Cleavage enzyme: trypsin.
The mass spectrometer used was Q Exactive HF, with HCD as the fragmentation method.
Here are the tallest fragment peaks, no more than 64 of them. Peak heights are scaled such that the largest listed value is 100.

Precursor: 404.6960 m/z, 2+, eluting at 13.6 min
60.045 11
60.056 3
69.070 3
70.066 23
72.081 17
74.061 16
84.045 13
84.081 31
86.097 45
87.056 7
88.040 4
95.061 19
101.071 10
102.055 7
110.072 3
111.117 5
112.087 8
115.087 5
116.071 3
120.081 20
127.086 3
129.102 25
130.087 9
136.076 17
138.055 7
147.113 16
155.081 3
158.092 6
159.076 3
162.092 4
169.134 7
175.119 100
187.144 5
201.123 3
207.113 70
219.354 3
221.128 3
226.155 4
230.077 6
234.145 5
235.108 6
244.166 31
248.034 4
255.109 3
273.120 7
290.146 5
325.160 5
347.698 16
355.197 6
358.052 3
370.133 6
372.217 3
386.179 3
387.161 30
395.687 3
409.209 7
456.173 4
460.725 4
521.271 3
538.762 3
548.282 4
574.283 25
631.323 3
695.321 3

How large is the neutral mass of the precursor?
(m/z − 1.00728) × 2 = 807.377 Da.

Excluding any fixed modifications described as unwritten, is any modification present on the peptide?
No reportable modification.

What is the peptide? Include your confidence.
{"SFSDQPK": "98%"}

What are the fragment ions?
60.045	a1
70.066	P immonium
84.045	Q-NH3 immonium
84.081	K-NH3 immonium
88.040	D immonium
101.071	Q immonium
120.081	F immonium
129.102	y1-H2O
130.087	y1-NH3
147.113	y1
207.113	a2
226.155	y2-H2O
235.108	b2
244.166	y2
355.197	y3-NH3
395.687	p-H2O++
574.283	y5

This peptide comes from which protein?
Rho GTPase-activating protein SYDE2 (SYDE2, Q5VT97), residues 667 to 673 (not unique: other genes encoding it, 1).